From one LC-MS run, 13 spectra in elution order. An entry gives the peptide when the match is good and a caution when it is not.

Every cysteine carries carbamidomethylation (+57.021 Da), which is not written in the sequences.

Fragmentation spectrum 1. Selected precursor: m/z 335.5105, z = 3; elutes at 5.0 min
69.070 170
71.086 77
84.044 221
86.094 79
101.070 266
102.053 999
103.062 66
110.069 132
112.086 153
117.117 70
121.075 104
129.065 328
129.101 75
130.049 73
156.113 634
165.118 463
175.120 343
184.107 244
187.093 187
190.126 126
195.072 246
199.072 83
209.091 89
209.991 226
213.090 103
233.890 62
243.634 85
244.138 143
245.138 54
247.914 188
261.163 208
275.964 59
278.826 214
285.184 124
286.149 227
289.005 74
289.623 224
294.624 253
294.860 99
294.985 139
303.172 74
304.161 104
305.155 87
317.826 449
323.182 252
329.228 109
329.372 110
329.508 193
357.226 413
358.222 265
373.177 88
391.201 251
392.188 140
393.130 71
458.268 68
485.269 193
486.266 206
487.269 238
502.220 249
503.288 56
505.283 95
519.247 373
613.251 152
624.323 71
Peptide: RSIEQSQ[Deamidated]R - highly likely
Modified residues: deamidation on Q7 | Monoisotopic mass: 1003.5047 Da | Precursor error: +5.0 ppm | Explained intensity: 40% | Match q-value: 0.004 | Precursor neutral mass: 1003.510 Da
Fragment matches: 84.044 = immonium E-H2O | 86.094 = immonium L/I | 101.070 = immonium Q | 102.053 = immonium E | 112.086 = immonium R-NH3 | 175.120 = y1 | 187.093 = y3-H2O++ | 243.634 = b4++ | 244.138 = b2 | 286.149 = y2-H2O | 304.161 = y2 | 329.228 = a3 | 329.508 = p-H2O+++ | 357.226 = b3 | 373.177 = y3-H2O | 391.201 = y3 | 458.268 = a4 | 486.266 = b4 | 502.220 = y4-NH3 | 519.247 = y4

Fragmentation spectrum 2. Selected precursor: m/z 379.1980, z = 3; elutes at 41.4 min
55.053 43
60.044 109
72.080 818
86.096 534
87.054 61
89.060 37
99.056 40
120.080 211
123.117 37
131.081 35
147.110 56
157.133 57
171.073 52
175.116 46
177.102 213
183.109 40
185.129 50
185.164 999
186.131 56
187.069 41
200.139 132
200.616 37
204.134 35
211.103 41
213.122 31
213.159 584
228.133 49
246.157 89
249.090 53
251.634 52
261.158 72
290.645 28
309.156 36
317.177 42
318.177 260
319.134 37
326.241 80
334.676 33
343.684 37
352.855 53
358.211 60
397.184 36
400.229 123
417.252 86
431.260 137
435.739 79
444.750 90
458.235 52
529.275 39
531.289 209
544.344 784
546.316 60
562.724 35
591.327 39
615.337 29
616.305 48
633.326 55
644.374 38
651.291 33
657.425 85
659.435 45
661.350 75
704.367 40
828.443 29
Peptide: GFNLASEK[Carbamyl]AR - about even
Precursor neutral mass: 1134.572 Da
Fragment matches: 60.044 = immonium S | 86.096 = immonium L/I | 87.054 = immonium N | 120.080 = immonium F | 175.116 = y1 | 177.102 = a2 | 200.616 = y3-NH3++ | 246.157 = y2 | 319.134 = b3 | 343.684 = y6-H2O++ | 400.229 = y3-NH3 | 417.252 = y3 | 529.275 = y4-NH3 | 616.305 = y5-NH3 | 633.326 = y5 | 704.367 = y6

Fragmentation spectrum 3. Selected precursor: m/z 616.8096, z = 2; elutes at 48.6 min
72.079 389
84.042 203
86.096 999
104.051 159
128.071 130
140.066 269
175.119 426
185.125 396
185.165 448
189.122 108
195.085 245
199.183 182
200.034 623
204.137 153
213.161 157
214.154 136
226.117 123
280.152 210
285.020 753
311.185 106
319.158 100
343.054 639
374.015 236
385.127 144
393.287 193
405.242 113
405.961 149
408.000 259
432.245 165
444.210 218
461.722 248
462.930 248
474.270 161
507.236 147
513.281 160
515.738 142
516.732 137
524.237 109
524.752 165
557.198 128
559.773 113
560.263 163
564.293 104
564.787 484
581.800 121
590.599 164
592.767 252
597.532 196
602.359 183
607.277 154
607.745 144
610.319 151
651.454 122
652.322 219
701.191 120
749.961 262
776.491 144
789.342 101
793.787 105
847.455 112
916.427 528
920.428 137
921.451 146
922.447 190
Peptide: LAQN[Deamidated]ELMLDGK - less likely
Precursor neutral mass: 1231.605 Da
Fragment matches: 86.096 = immonium L/I | 104.051 = immonium M | 185.125 = b2 | 204.137 = y2 | 319.158 = y3 | 432.245 = y4 | 515.738 = y9-H2O++ | 524.752 = y9++ | 560.263 = y10++ | 652.322 = b6-H2O | 920.428 = y8

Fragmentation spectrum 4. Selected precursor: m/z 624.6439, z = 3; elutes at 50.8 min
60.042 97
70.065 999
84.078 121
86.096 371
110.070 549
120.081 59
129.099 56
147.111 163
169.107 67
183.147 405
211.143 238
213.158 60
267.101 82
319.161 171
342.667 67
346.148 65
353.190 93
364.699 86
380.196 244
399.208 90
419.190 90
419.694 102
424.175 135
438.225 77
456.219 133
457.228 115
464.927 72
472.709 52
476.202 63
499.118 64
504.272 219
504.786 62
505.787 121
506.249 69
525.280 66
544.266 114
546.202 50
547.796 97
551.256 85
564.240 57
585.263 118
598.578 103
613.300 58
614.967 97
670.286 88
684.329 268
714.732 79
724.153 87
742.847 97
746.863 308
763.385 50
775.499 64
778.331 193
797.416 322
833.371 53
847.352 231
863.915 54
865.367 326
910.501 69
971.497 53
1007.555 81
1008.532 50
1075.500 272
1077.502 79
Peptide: [Formyl]-TLHPEDGSPIIVEHGDK - about even; T[Formyl]LHPEDGSPIIVEHGDK - less likely
Precursor neutral mass: 1870.910 Da
Fragment matches (first sequence): 70.065 = immonium P | 86.096 = immonium L/I | 110.070 = immonium H | 147.111 = y1 | 183.147 = internal-PI-CO | 211.143 = internal-PI | 213.158 = internal-IV | 319.161 = y3 | 342.667 = y6++ | 380.196 = b3 | 399.208 = y7++ | 424.175 = b8-H2O++ | 456.219 = y4 | 472.709 = b9-H2O++ | 504.272 = y9++ | 547.796 = y10++ | 585.263 = y5 | 684.329 = y6 | 746.863 = y14++ | 778.331 = b7 | 797.416 = y7 | 847.352 = b8-H2O | 865.367 = b8 | 910.501 = y8 | 1007.555 = y9 | 1075.500 = b10

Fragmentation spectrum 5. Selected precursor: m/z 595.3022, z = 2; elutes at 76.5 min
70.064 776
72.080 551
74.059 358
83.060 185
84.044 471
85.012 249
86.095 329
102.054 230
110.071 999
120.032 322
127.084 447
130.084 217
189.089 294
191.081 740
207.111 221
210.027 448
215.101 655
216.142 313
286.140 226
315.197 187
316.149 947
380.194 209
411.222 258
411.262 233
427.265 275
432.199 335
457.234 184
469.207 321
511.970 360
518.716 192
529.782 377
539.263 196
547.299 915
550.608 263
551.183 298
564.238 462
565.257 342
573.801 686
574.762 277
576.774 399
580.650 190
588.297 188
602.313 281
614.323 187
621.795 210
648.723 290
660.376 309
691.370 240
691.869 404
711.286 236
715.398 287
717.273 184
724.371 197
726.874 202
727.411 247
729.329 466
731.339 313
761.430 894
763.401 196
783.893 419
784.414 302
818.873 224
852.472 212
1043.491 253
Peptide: [Carbamyl]-FFHLADTPAK - less likely; FFHLADTPAK[Carbamyl] - less likely
Precursor neutral mass: 1188.590 Da
Fragment matches (first sequence): 70.064 = immonium P | 74.059 = immonium T | 86.095 = immonium L/I | 110.071 = immonium H | 130.084 = y1-NH3 | 191.081 = b1 | 315.197 = y3 | 588.297 = b4 | 602.313 = y6 | 715.398 = y7 | 1043.491 = b9

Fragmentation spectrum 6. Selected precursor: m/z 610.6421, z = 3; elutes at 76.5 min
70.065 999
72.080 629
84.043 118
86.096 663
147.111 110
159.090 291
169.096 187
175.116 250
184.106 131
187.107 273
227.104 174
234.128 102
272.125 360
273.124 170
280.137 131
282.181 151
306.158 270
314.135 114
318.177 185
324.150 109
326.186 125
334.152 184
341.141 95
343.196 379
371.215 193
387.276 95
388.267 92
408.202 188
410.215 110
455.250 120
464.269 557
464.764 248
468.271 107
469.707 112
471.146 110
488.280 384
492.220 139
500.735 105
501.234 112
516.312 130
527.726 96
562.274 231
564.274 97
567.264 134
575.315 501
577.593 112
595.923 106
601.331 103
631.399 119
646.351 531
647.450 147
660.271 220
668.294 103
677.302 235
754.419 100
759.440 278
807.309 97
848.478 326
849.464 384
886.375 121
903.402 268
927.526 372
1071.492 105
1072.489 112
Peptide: WFGK[Carbamyl]DPEPALASGLGGGK - more likely than not; [Carbamyl]-WFGKDPEPALASGLGGGK - less likely
Precursor neutral mass: 1828.904 Da
Fragment matches (first sequence): 70.065 = immonium P | 84.043 = immonium E-H2O | 86.096 = immonium L/I | 147.111 = y1 | 159.090 = immonium W | 169.096 = internal-PA | 187.107 = y2-NH3 | 227.104 = internal-PE | 273.124 = b4-NH3++ | 282.181 = internal-PAL | 306.158 = a2 | 318.177 = y4 | 334.152 = b2 | 343.196 = internal-ALAS | 371.215 = y9-H2O++ | 464.269 = y11++ | 488.280 = y6 | 492.220 = b8-NH3++ | 500.735 = b8++ | 501.234 = b8++ M+1 | 527.726 = b9-NH3++ | 562.274 = b4 | 575.315 = y7 | 646.351 = y8 | 660.271 = b5-NH3 | 677.302 = b5 | 759.440 = y9 | 886.375 = b7-NH3 | 903.402 = b7 | 927.526 = y11 | 1071.492 = b9 | 1072.489 = b9 M+1

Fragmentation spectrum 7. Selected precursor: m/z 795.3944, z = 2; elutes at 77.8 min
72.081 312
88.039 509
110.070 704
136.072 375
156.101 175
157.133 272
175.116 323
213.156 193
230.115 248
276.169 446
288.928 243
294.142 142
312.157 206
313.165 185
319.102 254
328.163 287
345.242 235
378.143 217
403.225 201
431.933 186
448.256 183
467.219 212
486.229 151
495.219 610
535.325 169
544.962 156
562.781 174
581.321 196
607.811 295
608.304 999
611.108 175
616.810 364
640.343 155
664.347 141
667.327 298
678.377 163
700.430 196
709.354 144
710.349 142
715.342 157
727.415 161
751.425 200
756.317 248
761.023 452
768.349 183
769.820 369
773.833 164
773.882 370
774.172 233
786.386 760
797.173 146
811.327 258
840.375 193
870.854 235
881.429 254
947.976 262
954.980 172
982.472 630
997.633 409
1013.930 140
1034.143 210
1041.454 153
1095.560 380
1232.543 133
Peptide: [Formyl]-LDTHLTLDDYVTR - more likely than not; LDT[Formyl]HLTLDDYVTR - less likely
Precursor neutral mass: 1588.774 Da
Fragment matches (first sequence): 72.081 = immonium V | 88.039 = immonium D | 110.070 = immonium H | 175.116 = y1 | 276.169 = y2 | 467.219 = a4 | 495.219 = b4 | 607.811 = y10-H2O++ | 608.304 = b5 | 616.810 = y10++ | 667.327 = y11++ | 709.354 = b6 | 768.349 = y6 | 786.386 = p-H2O++ | 881.429 = y7 | 982.472 = y8 | 1095.560 = y9

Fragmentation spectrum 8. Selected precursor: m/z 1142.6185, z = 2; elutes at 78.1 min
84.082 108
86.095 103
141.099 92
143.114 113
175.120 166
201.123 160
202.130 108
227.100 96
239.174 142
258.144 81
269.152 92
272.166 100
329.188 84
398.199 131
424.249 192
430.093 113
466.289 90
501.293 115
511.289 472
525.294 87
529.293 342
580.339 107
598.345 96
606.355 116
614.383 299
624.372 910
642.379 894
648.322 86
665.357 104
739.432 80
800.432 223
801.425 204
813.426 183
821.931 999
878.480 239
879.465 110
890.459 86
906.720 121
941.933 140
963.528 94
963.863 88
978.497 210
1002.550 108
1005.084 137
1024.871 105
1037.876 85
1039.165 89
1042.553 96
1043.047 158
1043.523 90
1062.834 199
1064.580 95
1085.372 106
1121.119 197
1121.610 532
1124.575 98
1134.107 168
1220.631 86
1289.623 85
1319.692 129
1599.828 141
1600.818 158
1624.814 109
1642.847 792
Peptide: not identified
Precursor neutral mass: 2283.222 Da

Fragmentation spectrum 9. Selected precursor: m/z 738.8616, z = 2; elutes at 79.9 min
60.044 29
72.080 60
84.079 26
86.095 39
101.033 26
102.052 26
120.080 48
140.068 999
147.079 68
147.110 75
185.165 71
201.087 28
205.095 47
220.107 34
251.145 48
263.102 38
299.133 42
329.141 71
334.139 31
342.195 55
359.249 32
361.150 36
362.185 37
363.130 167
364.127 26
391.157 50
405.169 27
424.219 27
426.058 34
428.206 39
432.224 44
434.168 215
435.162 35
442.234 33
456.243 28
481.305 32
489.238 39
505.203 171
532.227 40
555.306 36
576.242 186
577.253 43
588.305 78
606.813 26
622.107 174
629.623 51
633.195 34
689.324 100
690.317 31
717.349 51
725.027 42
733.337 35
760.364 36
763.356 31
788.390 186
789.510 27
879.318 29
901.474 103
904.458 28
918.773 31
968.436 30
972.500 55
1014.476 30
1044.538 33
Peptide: [Carbamyl]-GFDAAALAEVGAADR - highly likely
Modified residues: carbamylation on the N-terminus | Monoisotopic mass: 1475.7005 Da | Precursor error: +5.5 ppm | Explained intensity: 38% | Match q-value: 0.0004 | Precursor neutral mass: 1475.709 Da
Fragment matches: 72.080 = immonium V | 86.095 = immonium L/I | 101.033 = b1 | 120.080 = immonium F | 220.107 = a2 | 334.139 = internal-FDA | 363.130 = b3 | 432.224 = y4 | 434.168 = b4 | 442.234 = y9-H2O++ | 489.238 = y5 | 505.203 = b5 | 576.242 = b6 | 588.305 = y6 | 689.324 = b7 | 717.349 = y7 | 760.364 = b8 | 788.390 = y8 | 901.474 = y9 | 972.500 = y10

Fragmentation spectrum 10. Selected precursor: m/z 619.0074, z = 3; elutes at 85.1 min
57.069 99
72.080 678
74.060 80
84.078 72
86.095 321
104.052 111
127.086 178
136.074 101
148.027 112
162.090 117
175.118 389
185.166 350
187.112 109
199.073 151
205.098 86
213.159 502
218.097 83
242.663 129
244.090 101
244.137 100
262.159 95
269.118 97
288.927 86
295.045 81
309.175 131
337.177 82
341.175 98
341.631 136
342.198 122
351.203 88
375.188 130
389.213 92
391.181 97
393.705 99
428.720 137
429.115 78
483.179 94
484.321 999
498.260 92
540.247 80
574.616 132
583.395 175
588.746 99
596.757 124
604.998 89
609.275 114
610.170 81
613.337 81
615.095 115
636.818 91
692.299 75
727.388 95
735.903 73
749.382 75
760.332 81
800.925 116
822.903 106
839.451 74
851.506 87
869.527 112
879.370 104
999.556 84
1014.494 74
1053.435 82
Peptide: VLESGIDAAMNK[Carbamyl]VPLVR - about even
Precursor neutral mass: 1854.000 Da
Fragment matches: 72.080 = immonium V | 86.095 = immonium L/I | 104.052 = immonium M | 175.118 = y1 | 185.166 = a2 | 213.159 = b2 | 242.663 = y4++ | 342.198 = b3 | 484.321 = y4 | 583.395 = y5 | 613.337 = p-NH3+++ | 636.818 = b12++ | 851.506 = y7-NH3 | 999.556 = y8

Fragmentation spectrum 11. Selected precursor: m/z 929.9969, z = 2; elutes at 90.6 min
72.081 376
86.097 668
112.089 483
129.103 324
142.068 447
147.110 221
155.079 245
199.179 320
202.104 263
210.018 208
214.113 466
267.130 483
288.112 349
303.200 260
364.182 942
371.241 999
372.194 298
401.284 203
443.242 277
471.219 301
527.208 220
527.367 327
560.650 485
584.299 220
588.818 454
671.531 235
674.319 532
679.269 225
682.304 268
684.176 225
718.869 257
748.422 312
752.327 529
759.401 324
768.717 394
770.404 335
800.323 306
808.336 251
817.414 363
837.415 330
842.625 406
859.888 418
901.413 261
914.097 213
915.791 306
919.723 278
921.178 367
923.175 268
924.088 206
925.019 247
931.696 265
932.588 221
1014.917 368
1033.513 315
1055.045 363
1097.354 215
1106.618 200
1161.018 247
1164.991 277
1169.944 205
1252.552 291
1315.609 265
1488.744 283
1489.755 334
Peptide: no reliable match
Precursor neutral mass: 1857.979 Da

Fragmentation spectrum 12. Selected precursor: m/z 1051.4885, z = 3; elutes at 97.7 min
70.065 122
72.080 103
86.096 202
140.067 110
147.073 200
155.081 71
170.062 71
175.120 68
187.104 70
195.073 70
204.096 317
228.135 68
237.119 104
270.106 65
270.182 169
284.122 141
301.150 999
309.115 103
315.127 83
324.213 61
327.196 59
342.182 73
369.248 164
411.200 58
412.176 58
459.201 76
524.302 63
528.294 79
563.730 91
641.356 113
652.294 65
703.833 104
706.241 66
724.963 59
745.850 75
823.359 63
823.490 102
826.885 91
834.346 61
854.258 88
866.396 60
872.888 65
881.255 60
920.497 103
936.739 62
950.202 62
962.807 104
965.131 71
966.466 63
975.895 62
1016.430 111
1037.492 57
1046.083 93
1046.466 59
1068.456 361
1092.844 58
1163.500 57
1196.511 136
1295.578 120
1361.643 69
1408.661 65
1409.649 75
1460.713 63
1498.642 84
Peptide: SSGETYQLQFAGDGGFVIVQPYEEVQPGQ + a sodium ion in place of a proton (+21.982 Da) (site open) - about even
Precursor neutral mass: 3151.444 Da
Fragment matches: 70.065 = immonium P | 72.080 = immonium V | 86.096 = immonium L/I | 147.073 = y1 | 204.096 = y2 | 284.122 = y3-NH3 | 301.150 = y3 | 412.176 = y4-NH3 | 866.396 = b8 | 1068.456 = y9 | 1196.511 = y10 | 1295.578 = y11 | 1408.661 = y12 | 1498.642 = b15

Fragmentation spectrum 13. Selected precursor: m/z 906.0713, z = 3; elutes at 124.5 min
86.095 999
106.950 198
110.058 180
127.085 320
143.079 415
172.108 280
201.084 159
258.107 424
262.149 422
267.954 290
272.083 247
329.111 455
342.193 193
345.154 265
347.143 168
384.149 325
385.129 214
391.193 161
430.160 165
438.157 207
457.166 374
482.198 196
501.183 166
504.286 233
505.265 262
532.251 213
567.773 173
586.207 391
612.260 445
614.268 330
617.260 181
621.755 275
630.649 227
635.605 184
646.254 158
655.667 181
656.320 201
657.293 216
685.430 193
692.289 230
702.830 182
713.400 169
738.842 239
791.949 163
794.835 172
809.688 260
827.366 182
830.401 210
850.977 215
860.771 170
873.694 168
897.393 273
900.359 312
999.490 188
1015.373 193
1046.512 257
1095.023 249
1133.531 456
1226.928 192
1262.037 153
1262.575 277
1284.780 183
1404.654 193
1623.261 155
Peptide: [Formyl]-QDGQEQADDIIAAAESDAENILESR - highly likely
Modified residues: formylation on the N-terminus | Monoisotopic mass: 2715.2107 Da | Precursor error: -6.9 ppm | Explained intensity: 31% | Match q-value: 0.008 | Precursor neutral mass: 2715.192 Da
Fragment matches: 86.095 = immonium L/I | 262.149 = y2 | 272.083 = b2 | 329.111 = b3 | 391.193 = y3 | 457.166 = b4 | 504.286 = y4 | 586.207 = b5 | 702.830 = y13++ | 713.400 = y6-H2O | 1015.373 = b9 | 1046.512 = y9 | 1133.531 = y10 | 1262.575 = y11 | 1404.654 = y13

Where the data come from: Taxon: Haloferax mediterranei ATCC 33500. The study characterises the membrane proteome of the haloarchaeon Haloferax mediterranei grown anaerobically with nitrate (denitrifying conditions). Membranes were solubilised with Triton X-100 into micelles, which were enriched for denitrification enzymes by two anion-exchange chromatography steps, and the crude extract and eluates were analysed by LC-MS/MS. Digest: trypsin. The peptide ions were fragmented by CID.